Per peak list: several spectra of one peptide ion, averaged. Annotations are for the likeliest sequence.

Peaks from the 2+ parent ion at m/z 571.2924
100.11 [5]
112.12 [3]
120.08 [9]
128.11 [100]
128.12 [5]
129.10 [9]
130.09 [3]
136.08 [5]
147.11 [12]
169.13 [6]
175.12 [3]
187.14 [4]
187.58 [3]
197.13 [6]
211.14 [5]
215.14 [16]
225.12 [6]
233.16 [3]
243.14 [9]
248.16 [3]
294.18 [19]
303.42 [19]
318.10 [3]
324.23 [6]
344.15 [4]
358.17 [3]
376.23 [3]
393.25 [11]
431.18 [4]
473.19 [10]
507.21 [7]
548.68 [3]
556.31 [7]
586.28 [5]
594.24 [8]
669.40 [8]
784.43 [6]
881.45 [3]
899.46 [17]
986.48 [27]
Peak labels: immonium F 120.08, a1 128.11, y1-18 129.10, y1-17 130.09, immonium Y 136.08, y1 147.11, a2 215.14, b2-18 225.12, b2 243.14, y2 294.18, int. SDD 318.10, int. DDL 344.15, b3 358.17, y3-17 376.23, y3 393.25, int. SDDL 431.18, b4 473.19, int. DDLY 507.21, y4 556.31, b5 586.28, y5 669.40, y6 784.43, y7-18 881.45, y7 899.46, y8 986.48
Candidate sequences: {"[+42.0106]-ISDDLYVFK": "99%"}
Theoretical neutral mass: 1140.5703 Da | Matched intensity: 79% | Protein: Protein YgiW (ygiW, P0ADU5) | Residues whose order the peaks leave open: none

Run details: The specimen is from Escherichia coli. The spectra were recorded with HCD fragmentation.